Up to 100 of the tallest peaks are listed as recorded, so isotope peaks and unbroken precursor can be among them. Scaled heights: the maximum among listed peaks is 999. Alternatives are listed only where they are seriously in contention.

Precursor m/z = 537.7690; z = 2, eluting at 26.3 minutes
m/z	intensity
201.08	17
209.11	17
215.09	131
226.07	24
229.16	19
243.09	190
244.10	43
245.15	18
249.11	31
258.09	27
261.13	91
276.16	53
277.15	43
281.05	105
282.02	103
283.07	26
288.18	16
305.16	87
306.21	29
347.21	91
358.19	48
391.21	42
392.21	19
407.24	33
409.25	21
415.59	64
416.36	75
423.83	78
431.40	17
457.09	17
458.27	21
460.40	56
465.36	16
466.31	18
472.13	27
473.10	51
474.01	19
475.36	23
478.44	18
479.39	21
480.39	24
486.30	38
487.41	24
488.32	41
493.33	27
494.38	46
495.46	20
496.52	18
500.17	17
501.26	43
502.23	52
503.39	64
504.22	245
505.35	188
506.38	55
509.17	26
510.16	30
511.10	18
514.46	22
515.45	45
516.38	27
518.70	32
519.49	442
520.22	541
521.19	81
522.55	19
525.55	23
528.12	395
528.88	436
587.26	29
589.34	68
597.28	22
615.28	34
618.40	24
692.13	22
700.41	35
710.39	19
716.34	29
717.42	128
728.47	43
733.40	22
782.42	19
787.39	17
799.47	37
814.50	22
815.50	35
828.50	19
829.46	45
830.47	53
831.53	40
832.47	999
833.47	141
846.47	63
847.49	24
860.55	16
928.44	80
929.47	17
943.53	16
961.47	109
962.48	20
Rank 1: LEDQELAEK (99%)
PTMs: none; Formula: C45H75N11O19; Theoretical neutral mass: 1073.5241 Da; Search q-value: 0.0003; Protein's organism: Clostridioides difficile; Precursor neutral mass: 1073.523 Da; Order taken from the database: none
Fragment matches: 832.47 is y7 | 528.88 is parent-18^2+ | 243.09 is b2 | 833.47 is y7 M+1 | 215.09 is a2 | 717.42 is y6 | 961.47 is y8 | 347.21 is y3 | 928.44 is b8 | 589.34 is y5 | 276.16 is y2 | 358.19 is b3 | 728.47 is b6 | 486.30 is b4 | 799.47 is b7 | 615.28 is b5 | 587.26 is a5 | 814.50 is y7-18 | 597.28 is b5-18 | 458.27 is a4 | 962.48 is y8 M+1 | 929.47 is b8 M+1

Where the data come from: Sampled organism(s): Clostridioides difficile 630. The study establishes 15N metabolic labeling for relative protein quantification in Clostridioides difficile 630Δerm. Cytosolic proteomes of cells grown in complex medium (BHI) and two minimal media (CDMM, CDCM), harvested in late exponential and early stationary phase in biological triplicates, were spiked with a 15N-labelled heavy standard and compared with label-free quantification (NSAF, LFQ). Cytosolic protein from sonicated cells, 14N sample mixed 1:1 with 15N heavy standard, SDS-PAGE with 10 gel slices, in-gel trypsin digestion, iRT peptides; nanoLC C18 80 min gradient, LTQ Orbitrap Velos Pro, top-20 DDA. Sample details: strain: 630Δerm; material: cells; extract: cytosolic protein fraction; medium: brain heart infusion (BHI) complex medium; time: late exponential phase; internal standard: 15N-labelled cells grown on 15N-CDCM. Enzyme: trypsin. Instrument = LTQ Orbitrap Velos; fragmentation = CID. Fragments were measured at unit resolution, so match them within 0.5 m/z.